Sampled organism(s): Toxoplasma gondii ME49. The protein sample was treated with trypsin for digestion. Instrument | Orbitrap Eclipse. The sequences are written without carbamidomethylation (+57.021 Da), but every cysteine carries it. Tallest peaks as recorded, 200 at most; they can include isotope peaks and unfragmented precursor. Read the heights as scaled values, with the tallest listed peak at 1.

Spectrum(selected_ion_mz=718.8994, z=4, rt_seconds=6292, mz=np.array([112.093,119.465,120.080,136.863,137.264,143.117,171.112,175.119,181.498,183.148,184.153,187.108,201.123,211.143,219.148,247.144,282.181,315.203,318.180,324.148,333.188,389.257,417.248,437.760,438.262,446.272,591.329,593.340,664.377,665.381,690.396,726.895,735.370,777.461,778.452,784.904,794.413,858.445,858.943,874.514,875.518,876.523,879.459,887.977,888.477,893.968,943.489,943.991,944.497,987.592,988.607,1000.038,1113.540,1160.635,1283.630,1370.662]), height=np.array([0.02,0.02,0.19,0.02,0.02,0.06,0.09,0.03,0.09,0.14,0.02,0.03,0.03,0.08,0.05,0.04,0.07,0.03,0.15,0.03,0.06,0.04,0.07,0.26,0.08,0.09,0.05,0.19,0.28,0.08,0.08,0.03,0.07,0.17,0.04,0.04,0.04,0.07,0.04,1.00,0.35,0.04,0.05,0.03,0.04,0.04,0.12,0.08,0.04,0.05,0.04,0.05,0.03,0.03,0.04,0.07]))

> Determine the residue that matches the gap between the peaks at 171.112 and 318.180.
The match is phenylalanine (F): gap 147.068, residue mass 147.068.

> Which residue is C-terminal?
The residue is arginine (R).

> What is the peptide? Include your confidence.
VAFVVSGLHEGKEVFSAQIPLAFLASR
Confidence in the match: confident, 99%
Other possibilities: nothing close

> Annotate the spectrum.
imm F = 120.080, a2 = 143.117, b2 = 171.112, y1 = 175.119, internal IP-CO = 183.148, internal IP-CO M+1 = 184.153, internal VS = 187.108, internal IP = 211.143, internal FV-CO = 219.148, internal FV = 247.144, internal PLA = 282.181, b3 = 318.180, y3 = 333.188, a4 = 389.257, b4 = 417.248, y8 2+ = 437.760, y8 2+ M+1 = 438.262, y4 = 446.272, y5 = 593.340, y6 = 664.377, y6 M+1 = 665.381, b14 2+ = 726.895, y7 = 777.461, y8 = 874.514, y8 M+1 = 875.518, y8 M+2 = 876.523, b17 2+ = 879.459, b18 2+ = 943.489, b18 2+ M+1 = 943.991, b18 2+ M+2 = 944.497, y9 = 987.592, b19 2+ = 1000.038

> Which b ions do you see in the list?
b2, b3, b4, b14, b17, b18 and b19.

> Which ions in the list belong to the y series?
y1, y3, y4, y5, y6, y7, y8 and y9.

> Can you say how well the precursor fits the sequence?
The calculated m/z is 718.8985, so the error is +1.3 ppm.

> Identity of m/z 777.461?
Peak m/z 777.461 -> y7: the last 7 residues (LAFLASR), charge 1+.